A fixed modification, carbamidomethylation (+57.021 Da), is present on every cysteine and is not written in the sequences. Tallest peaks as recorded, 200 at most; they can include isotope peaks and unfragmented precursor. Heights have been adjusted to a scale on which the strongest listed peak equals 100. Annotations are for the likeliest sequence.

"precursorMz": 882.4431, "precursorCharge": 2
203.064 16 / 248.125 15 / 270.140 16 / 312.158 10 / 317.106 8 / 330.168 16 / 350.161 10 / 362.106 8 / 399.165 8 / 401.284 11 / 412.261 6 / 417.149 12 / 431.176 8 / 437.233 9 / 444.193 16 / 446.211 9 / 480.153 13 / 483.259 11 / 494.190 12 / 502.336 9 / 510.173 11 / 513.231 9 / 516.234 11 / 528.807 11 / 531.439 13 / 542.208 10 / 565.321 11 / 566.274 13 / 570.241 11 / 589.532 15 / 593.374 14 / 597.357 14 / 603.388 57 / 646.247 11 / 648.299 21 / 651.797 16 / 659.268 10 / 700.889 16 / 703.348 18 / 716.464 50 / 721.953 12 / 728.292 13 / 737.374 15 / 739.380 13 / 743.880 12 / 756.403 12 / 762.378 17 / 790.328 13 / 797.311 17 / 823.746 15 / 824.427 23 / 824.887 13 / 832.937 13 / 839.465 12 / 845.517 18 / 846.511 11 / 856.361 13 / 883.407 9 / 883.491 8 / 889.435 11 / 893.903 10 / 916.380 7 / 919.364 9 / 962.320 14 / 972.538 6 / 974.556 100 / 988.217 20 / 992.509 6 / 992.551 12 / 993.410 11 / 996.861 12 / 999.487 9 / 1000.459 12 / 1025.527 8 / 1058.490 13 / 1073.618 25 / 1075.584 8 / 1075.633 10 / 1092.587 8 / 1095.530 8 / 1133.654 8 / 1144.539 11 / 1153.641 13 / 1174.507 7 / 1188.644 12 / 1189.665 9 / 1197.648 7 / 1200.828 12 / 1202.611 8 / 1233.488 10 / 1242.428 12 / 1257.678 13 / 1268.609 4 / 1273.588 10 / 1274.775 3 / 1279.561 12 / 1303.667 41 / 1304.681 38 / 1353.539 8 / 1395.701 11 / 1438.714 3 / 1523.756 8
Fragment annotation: b3-18 at 312.158, b3 at 330.168, y3 at 401.284, y4 at 502.336, y9-17^2 at 528.807, y5 at 603.388, y6 at 716.464, b7 at 790.328, y7 at 845.517, b8 at 919.364, y8 at 974.556, y9 at 1073.618, y10 at 1188.644, y11 at 1303.667, y11 isotope at 1304.681
Proposed peptide: LESMN[+0.9840]DVEELTTLLR (99%)
Mods: deamidation on N5; Chemical formula: C74H126N18O29S; Monoisotopic mass: 1762.8659 Da; Intensity explained: 30%; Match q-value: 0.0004; Protein match: Smoothelin (Smtn, Q921U8); Protein positions: 86-100; Measured neutral mass: 1762.872 Da

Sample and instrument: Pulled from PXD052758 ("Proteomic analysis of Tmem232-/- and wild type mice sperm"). Biological source: Mus musculus. Experimental condition: material: sperm from caudal epididymis; time: 8 weeks old; multiplexed genotypes: Tmem232 knockout and wild type. The protein sample was treated with trypsin for digestion. MS used: timsTOF Pro. Note that fragments of known charge are reported as if singly charged.